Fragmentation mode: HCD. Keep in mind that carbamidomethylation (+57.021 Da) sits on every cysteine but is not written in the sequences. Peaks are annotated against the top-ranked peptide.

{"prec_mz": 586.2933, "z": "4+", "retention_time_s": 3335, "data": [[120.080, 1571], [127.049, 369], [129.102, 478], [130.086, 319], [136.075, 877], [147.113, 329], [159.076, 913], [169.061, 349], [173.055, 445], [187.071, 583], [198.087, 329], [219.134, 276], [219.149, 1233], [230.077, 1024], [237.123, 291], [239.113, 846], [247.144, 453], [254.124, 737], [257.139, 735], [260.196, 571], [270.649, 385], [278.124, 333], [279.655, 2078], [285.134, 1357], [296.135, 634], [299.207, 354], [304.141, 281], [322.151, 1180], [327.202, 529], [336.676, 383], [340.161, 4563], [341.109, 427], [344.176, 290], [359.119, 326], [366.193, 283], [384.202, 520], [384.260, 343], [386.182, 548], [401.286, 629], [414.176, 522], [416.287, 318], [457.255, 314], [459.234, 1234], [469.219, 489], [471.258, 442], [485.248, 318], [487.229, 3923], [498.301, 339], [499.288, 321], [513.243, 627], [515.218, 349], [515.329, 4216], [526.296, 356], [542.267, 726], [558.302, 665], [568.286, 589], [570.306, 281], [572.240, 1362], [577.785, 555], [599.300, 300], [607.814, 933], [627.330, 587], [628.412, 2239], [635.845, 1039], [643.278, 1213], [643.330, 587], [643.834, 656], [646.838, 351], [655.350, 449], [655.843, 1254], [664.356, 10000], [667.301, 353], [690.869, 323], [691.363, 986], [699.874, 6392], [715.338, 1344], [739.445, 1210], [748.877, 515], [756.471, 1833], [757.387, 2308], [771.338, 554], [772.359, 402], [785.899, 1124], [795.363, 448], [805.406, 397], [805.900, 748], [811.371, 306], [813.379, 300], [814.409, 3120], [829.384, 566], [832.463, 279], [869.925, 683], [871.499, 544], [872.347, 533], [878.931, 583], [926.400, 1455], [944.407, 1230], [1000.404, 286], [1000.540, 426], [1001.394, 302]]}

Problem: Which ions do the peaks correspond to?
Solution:
401.286 → y(3)
515.329 → y(4)
628.412 → y(5)
756.471 → y(6)
871.499 → y(7)
1000.540 → y(8)
635.845 → y(10) 2+
664.356 → y(11) 2+
699.874 → y(12) 2+
757.387 → y(13) 2+
785.899 → y(14) 2+
814.409 → y(15) 2+
878.931 → y(16) 2+
340.161 → b(3)
487.229 → b(4)
715.338 → b(6)
772.359 → b(7)
829.384 → b(8)
944.407 → b(9)
384.260 → y(3)-NH3
498.301 → y(4)-NH3
739.445 → y(6)-NH3
570.306 → y(9)-NH3 2+
627.330 → y(10)-NH3 2+
655.350 → y(11)-H2O 2+
655.843 → y(11)-NH3 2+
690.869 → y(12)-H2O 2+
691.363 → y(12)-NH3 2+
748.877 → y(13)-NH3 2+
805.406 → y(15)-H2O 2+
805.900 → y(15)-NH3 2+
869.925 → y(16)-H2O 2+
322.151 → b(3)-H2O
469.219 → b(4)-H2O
568.286 → b(5)-H2O
811.371 → b(8)-H2O
926.400 → b(9)-H2O
459.234 → a(4)
159.076 → int EG-CO
169.061 → int EG-H2O
173.055 → int GD
187.071 → int EG
219.149 → int FV-CO
230.077 → int GGD
239.113 → int TH
247.144 → int FV
257.139 → int HF-CO
285.134 → int HF
359.119 → int EGGD
384.202 → int HFV
386.182 → int THF
485.248 → int THFV
513.243 → int HFVE
515.218 → int NRED
120.080 → imm F

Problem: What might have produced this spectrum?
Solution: TTHFVEGGDAGNREDQINRLI
Match confidence: confident

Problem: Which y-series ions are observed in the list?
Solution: y3, y4, y5, y6, y7, y8, y10, y11, y12, y13, y14, y15 and y16.

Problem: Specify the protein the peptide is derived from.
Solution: Large ribosomal subunit protein uL30 (RPL7, P18124), residues 224 to 244.